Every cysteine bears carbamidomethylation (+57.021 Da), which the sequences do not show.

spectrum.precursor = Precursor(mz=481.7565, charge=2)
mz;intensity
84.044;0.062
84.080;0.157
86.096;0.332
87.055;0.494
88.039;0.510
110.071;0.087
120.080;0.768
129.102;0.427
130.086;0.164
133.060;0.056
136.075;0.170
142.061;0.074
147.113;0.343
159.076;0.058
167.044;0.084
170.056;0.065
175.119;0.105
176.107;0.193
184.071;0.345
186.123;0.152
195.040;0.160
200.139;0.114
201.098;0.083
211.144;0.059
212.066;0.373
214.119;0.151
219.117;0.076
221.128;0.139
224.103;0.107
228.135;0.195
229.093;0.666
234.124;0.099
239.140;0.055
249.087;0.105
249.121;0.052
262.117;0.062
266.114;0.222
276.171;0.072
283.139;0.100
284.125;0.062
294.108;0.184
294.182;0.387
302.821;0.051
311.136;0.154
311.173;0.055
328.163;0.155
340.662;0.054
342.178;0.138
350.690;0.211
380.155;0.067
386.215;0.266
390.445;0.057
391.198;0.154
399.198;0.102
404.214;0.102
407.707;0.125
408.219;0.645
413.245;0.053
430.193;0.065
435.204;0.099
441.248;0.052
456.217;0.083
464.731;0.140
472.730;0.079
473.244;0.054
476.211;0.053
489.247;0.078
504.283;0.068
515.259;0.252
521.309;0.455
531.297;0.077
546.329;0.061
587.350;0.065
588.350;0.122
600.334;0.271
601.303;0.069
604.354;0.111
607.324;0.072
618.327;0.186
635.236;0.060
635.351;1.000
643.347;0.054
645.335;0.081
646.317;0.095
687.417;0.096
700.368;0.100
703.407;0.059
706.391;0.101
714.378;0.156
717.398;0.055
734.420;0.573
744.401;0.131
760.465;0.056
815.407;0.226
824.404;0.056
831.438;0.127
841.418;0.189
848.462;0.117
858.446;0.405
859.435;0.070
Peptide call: NNVNINFK (prob. 0.99)
Modifications: none | Elemental formula: C42H67N13O13 | Calculated mass: 961.4981 Da | Precursor error: +0.3 ppm | Backbone bonds with an ion: 6 of 7 | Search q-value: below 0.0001 | From protein: Pre-mRNA processing splicing factor PRP8 (PRP8, A0A125YYU2) | Organism: Toxoplasma gondii | Neutral mass: 961.498 Da | Order taken from the database: I5-N6
Fragment assignments: 147.11: y1 | 294.18: y2 | 521.31: y4 | 635.35: y5 | 734.42: y6 | 848.46: y7 | 229.09: b2 | 328.16: b3 | 129.10: y1-H2O | 130.09: y1-NH3 | 276.17: y2-H2O | 391.20: y3-NH3 | 504.28: y4-NH3 | 618.33: y5-NH3 | 717.40: y6-NH3 | 831.44: y7-NH3 | 212.07: b2-NH3 | 311.14: b3-NH3 | 87.06: a1 | 201.10: a2 | 473.24: p-NH3^2 | 186.12: int(NV-CO) | 200.14: int(NI-CO) | 214.12: int(NV) | 228.14: int(NI) | 234.12: int(NF-CO) | 262.12: int(NF) | 342.18: int(NIN) | 441.25: int(NVNI) | 489.25: int(NINF) | 84.08: Imm-K-NH3 | 86.10: Imm-L/I | 120.08: Imm-F

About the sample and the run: The sample is from Toxoplasma gondii ME49. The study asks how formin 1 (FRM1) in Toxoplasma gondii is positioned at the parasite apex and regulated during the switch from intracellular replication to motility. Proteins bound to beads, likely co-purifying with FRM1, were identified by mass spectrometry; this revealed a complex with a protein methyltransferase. Sample conditions: strain: ME49; extract: in-gel tryptic digest. Protein digestion was performed with trypsin. Instrument of acquisition: Orbitrap Eclipse.